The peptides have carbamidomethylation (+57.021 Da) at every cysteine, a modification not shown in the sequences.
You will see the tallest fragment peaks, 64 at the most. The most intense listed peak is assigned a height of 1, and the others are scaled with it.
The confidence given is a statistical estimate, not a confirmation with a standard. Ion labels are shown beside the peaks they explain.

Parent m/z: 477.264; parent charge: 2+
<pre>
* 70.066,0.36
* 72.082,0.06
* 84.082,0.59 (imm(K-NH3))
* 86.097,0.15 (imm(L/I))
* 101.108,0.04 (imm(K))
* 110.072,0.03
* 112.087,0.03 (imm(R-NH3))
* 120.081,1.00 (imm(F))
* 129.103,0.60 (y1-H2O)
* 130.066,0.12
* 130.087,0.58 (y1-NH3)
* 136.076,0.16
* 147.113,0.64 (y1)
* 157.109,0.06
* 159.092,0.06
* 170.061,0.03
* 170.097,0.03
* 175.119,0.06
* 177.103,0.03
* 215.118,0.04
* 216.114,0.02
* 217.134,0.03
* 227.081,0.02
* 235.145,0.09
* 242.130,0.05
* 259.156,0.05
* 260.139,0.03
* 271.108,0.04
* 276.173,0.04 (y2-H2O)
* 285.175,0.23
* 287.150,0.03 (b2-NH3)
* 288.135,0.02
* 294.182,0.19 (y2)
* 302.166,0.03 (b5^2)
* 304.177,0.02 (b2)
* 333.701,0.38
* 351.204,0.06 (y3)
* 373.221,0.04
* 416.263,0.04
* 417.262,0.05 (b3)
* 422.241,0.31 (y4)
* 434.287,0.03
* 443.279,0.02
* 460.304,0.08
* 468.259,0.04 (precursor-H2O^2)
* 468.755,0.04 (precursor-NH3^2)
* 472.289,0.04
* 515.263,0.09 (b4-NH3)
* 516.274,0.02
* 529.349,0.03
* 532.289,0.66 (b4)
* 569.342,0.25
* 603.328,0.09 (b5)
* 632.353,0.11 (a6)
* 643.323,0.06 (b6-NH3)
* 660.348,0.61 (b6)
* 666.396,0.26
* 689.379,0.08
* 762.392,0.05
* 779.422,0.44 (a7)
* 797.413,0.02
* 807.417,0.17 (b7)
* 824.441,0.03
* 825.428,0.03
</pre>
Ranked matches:
1. RFLDAGFK, 0.99
PTMs: none; Chemical formula: C45H68N12O11; Calculated mass: 952.5131 Da; Matched intensity: 69%; Bond coverage: 6 of 7; Organism: Gibberella zeae; Neutral mass: 952.513 Da

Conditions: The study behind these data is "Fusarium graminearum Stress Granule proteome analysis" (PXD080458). The sample under study is from Fusarium graminearum. The protein sample was treated with trypsin for digestion. Mass spectrometer used: Q Exactive.